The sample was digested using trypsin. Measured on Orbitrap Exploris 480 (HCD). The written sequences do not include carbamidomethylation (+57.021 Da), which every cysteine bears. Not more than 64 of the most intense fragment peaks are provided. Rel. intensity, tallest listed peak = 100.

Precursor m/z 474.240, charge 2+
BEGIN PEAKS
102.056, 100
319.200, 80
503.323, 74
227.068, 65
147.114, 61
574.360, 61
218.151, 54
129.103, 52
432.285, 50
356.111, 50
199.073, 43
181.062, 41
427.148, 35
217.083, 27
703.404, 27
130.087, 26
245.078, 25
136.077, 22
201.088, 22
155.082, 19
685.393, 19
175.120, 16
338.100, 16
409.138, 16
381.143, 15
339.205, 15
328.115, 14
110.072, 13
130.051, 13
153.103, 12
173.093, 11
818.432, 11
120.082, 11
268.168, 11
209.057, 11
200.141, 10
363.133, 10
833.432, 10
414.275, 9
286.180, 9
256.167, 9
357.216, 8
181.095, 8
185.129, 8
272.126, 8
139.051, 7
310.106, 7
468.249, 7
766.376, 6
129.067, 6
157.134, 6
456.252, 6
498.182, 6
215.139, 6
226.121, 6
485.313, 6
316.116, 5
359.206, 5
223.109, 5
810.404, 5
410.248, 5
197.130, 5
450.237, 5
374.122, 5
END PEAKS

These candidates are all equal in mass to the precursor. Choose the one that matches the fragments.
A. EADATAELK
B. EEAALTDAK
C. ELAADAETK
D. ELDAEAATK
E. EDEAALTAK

Chosen: E (EDEAALTAK). Matches among the b and y ions: 4 for A, 3 for B, 2 for C, 3 for D and 10 for E.

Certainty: very strong, 99%
Fragment ions: a1 at 102.056 | y1-H2O at 129.103 | y1-NH3 at 130.087 | y1 at 147.114 | int. TA-H2O at 155.082 | int. AL-CO at 157.134 | int. TA at 173.093 | int. AL at 185.129 | int. LT-H2O at 197.130 | y2-H2O at 200.141 | int. EA at 201.088 | int. LT at 215.139 | a2 at 217.083 | y2 at 218.151 | b2-H2O at 227.068 | b2 at 245.078 | int. AAL at 256.167 | int. ALT-H2O at 268.168 | int. EAA at 272.126 | int. ALT at 286.180 | int. DEA at 316.116 | y3 at 319.200 | b3-H2O at 356.111 | int. AALT at 357.216 | b3 at 374.122 | y4-H2O at 414.275 | b4-H2O at 427.148 | y4 at 432.285 | y5-H2O at 485.313 | b5-H2O at 498.182 | y5 at 503.323 | y6 at 574.360 | y7-H2O at 685.393 | y7 at 703.404 | y8 at 818.432